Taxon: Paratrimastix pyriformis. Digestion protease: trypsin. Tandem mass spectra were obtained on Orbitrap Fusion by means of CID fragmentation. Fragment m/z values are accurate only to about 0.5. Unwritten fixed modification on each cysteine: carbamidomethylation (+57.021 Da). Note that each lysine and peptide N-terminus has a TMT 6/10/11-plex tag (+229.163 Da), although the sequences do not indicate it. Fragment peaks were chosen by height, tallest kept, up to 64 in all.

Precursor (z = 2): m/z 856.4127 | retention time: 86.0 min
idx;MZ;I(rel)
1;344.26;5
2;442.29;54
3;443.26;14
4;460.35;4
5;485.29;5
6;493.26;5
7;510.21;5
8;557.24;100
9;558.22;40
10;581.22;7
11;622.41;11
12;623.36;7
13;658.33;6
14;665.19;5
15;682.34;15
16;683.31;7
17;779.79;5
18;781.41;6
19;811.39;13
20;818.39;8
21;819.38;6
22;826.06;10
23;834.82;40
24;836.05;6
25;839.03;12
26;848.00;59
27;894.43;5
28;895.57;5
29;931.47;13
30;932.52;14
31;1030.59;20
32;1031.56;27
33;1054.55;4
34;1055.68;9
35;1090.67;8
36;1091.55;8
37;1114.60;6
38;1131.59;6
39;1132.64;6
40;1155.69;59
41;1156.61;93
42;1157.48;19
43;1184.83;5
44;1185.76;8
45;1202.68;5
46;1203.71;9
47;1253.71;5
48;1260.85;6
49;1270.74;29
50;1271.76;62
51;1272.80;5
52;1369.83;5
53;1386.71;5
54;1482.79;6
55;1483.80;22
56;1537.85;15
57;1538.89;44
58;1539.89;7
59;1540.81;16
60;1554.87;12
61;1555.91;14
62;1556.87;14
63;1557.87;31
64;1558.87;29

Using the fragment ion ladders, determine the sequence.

Neutral precursor mass: 1710.811 Da, from m/z 856.4127 at charge 2+.

y series from the C-terminal end, starting value H2O + H+ (19.018):
y 510.21: +491.19 = a gap, not read here
y 581.22: +71.01 = A
y 682.34: +101.12 = T
y 781.41: +99.07 = V
y 894.43: +113.02 = L/I
y 1054.55: +160.12 = C(+57.02)
y 1155.69: +101.14 = T
y 1270.74: +115.05 = D
Step from the final y ion to the whole peptide (MH+): 441.08 = a gap, perhaps D + P, or L/I + V, after taking off the terminal +229.16

b series (read from the N-terminus; start 1.007, a proton):
b2 442.29: +441.28 = a gap, perhaps D + P, or L/I + V, after taking off the terminal +229.16
b3 557.24: +114.95 = D
b4 658.33: +101.09 = T
b5 818.39: +160.06 = C(+57.02)
b6 931.47: +113.08 = L/I
b7 1030.59: +99.12 = V
b8 1131.59: +101.00 = T
b9 1202.68: +71.09 = A
b 1537.85: +335.17 = a gap, not read here
Gap from the last b ion to MH+ - H2O: 155.96 = R

Sequence with mass gaps: {441.28}DTCLVTA{335.17}R. Read L as L or I.

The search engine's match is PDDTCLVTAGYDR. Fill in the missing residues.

441.28 = (tmt)-PD (calculated 441.243)
335.17 = GYD (calculated 335.112)
Total: 1710.809 Da calculated, 1710.811 Da from the precursor.

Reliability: very strong
Assignments:
442.29: b2+
443.26: b2+ isotope
493.26: y4-NH3+
510.21: y4+
557.24: b3+
558.22: b3+ isotope
581.22: y5+
658.33: b4+
682.34: y6+
683.31: y6+ isotope
781.41: y7+
818.39: b5+
894.43: y8+
931.47: b6+
1030.59: b7+
1054.55: y9+
1131.59: b8+
1155.69: y10+
1184.83: b9-H2O+
1202.68: b9+
1253.71: y11-NH3+
1270.74: y11+
1537.85: b12+